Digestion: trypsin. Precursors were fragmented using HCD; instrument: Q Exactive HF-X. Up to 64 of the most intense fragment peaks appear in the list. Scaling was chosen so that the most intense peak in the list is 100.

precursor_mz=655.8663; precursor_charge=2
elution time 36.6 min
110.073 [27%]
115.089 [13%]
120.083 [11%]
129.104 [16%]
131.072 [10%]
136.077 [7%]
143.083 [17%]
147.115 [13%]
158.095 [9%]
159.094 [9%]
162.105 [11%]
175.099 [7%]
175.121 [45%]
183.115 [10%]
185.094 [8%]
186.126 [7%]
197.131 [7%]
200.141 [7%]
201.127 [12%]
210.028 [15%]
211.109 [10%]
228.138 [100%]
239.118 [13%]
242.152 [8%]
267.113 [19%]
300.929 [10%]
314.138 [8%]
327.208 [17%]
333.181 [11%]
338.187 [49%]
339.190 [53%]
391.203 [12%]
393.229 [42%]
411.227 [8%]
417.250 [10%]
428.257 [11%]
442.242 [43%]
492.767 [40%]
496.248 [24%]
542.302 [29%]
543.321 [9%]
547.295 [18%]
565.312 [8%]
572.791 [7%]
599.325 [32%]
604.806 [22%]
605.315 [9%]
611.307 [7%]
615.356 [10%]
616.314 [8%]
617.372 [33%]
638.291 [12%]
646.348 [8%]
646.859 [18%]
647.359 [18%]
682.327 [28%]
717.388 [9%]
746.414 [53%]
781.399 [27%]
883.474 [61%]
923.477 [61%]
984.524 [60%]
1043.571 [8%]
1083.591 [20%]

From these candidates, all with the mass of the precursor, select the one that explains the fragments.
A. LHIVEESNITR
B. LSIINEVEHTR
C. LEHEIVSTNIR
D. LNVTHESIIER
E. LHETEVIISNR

D, i.e. LNVTHESIIER.

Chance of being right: 99%
Ions assigned: 110.073: immonium H, 158.095: y(1)-NH3, 175.121: y(1), 183.115: int. VT-H2O, 200.141: a(2), 201.127: int. VT, 211.109: b(2)-NH3, 228.138: b(2), 239.118: int. TH, 267.113: int. HE, 327.208: b(3), 338.187: int. VTH, 391.203: b(7)²⁺, 411.227: b(4)-NH3, 417.250: y(3), 428.257: b(4), 442.242: y(7)²⁺, 492.767: y(8)²⁺, 542.302: y(9)²⁺, 565.312: b(5), 599.325: y(10)²⁺, 617.372: y(5), 646.859: precursor-H2O²⁺, 647.359: precursor-NH3²⁺, 746.414: y(6), 781.399: b(7), 883.474: y(7), 984.524: y(8), 1083.591: y(9)